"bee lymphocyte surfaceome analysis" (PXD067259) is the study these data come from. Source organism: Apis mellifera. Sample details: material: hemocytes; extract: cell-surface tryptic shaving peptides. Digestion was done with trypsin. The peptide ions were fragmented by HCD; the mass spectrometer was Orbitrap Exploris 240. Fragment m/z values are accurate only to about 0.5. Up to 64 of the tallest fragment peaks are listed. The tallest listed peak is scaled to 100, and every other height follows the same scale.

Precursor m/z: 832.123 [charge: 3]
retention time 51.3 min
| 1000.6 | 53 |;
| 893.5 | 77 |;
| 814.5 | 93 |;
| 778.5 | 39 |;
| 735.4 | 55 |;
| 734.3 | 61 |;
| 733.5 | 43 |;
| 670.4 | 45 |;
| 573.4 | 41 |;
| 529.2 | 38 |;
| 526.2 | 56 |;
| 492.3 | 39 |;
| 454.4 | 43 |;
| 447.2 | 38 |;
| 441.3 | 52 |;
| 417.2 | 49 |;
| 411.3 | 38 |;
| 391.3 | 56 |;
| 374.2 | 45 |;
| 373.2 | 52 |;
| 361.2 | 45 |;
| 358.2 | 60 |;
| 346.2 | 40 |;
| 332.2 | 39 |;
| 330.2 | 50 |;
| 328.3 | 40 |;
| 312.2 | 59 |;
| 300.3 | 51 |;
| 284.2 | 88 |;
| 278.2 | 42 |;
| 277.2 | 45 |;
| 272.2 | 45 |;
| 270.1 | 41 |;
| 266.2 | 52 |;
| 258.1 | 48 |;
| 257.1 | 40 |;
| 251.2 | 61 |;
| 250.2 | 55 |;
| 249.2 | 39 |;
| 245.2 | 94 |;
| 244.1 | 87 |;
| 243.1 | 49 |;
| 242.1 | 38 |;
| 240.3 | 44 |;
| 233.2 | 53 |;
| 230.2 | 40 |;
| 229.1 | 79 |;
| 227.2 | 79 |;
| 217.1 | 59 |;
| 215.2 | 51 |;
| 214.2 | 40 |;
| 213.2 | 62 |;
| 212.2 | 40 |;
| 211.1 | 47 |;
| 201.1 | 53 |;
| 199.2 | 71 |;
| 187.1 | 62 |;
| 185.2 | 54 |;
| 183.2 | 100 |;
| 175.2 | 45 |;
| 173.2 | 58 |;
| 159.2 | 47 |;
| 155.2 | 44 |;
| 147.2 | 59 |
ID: AGHLLSQADLVELFGPILSSIDAK
Reliability: outside chance
Neutral mass: 2493.347 Da
Peak annotations: 147.2 y1 | 733.5 y7 | 1000.6 y10 | 266.2 b3 | 492.3 b5 | 778.5 b8 | 893.5 b9